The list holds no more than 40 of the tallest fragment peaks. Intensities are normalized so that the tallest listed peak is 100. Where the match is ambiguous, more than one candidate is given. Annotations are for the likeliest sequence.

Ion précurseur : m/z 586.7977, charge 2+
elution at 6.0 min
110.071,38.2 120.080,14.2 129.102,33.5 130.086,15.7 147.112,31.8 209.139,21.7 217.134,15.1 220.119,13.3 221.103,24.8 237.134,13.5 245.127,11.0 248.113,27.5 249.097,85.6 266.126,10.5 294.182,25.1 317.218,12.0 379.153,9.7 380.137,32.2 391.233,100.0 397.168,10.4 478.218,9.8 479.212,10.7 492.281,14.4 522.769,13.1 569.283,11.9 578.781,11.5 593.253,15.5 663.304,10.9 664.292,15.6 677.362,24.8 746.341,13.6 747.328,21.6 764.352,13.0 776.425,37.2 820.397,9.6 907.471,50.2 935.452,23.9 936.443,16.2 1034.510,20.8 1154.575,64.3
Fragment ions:
391.233 y3
249.097 b2-NH3
907.471 y8
110.071 imm. H
776.425 y7
129.102 y1-H2O
380.137 b3-NH3
147.112 y1
248.113 b2-H2O
294.182 y2
677.362 y6
130.086 y1-NH3
664.292 b6-NH3
593.253 b5-NH3
217.134 int PF-CO
492.281 y4
120.080 imm. F
522.769 y9 2+
764.352 b7-H2O
245.127 int PF
663.304 b6-H2O
479.212 b4-NH3
266.126 b2
397.168 b3
478.218 b4-H2O
379.153 b3-H2O
Peptide: QHMVNATPFK
Confidence: 99%
Share of listed intensity explained: 71% | Bond coverage: 8 of 9 | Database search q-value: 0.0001 | Residues whose order the peaks leave open: N5-A6

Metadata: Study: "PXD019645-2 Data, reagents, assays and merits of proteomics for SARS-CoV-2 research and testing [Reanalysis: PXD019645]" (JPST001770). The peptides come from proteins digested with trypsin. Mass spectrometer: Orbitrap Fusion Lumos.